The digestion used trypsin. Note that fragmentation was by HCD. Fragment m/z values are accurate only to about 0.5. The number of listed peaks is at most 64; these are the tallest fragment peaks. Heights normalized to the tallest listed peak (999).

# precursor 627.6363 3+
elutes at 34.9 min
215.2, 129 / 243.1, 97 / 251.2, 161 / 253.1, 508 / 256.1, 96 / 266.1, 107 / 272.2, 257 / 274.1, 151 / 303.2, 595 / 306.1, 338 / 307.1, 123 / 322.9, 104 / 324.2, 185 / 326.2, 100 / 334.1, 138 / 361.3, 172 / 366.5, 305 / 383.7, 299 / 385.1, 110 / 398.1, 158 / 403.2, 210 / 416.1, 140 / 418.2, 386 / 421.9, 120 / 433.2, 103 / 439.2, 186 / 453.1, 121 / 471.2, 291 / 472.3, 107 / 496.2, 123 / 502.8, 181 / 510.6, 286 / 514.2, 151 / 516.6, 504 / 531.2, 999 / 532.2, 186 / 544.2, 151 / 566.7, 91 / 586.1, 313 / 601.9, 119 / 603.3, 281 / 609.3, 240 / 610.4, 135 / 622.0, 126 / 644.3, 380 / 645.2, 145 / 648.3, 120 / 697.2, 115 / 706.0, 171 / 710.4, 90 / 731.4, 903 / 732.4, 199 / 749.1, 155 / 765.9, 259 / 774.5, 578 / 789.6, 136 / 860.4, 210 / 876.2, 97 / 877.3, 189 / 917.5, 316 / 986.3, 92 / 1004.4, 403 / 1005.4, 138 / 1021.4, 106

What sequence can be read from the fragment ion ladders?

Precursor at m/z 627.6363 and 3+, hence neutral mass 1879.887 Da.

With water plus a proton (19.018) as the starting point, the y ladder from the C-terminus reads:
y2 303.2: +284.2 = a gap, perhaps F + H, or H + M(+15.99), or K/Q + R
y3 418.2: +115.0 = D
y4 531.2: +113.0 = L/I
y5 644.3: +113.1 = L/I
y6 731.4: +87.1 = S
y7 860.4: +129.0 = E
y8 917.5: +57.1 = G
y9 1004.4: +86.9 = S
Step from the final y ion to the whole peptide (MH+): 876.5 = unidentified residues

From the N-terminus, the b series, with one proton (1.007) as its origin:
b2 334.1: +333.1 = a gap, perhaps F + W, or M(+15.99) + W
b3 471.2: +137.1 = H
b4 586.1: +114.9 = D
b6 877.3: +291.2 = a gap, perhaps C(+57.02) + M, or K/Q + Y
b8 1021.4: +144.1 = a gap, perhaps G + S

From these steps alone: {333.1}HD{291.2}SGESLLD{284.2}. I and L are not distinguished.

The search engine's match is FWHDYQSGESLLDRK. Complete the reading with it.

FW weighs 333.148, for the gap of 333.1.
YQ weighs 291.122, for the gap of 291.2.
RK weighs 284.196, for the gap of 284.2.
Total: 1879.885 Da calculated, 1879.887 Da from the precursor.

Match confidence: 99%
Assigned peaks: 303.2 -> y2 +RK | 418.2 -> y3 +D | 531.2 -> y4 +L | 266.1 -> y4^2+ | 644.3 -> y5 +L | 322.9 -> y5^2+ | 731.4 -> y6 +S | 860.4 -> y7 +E | 917.5 -> y8 +G | 1004.4 -> y9 +S | 502.8 -> y9^2+ | 648.3 -> y11^2+ +YQ | 706.0 -> y12^2+ +D | 774.5 -> y13^2+ +H | 516.6 -> y13^3+ | 334.1 -> b2 +FW | 471.2 -> b3 +H | 586.1 -> b4 +D | 877.3 -> b6 +YQ | 439.2 -> b6^2+ | 1021.4 -> b8 +SG | 514.2 -> y4-NH3 | 453.1 -> b3-H2O | 306.1 -> a2 | 566.7 -> y10^2+ or b9-H2O^2+ | 472.3 -> b3 iso1 | 532.2 -> y4 iso1 | 645.2 -> y5 iso1 | 1005.4 -> y9 iso1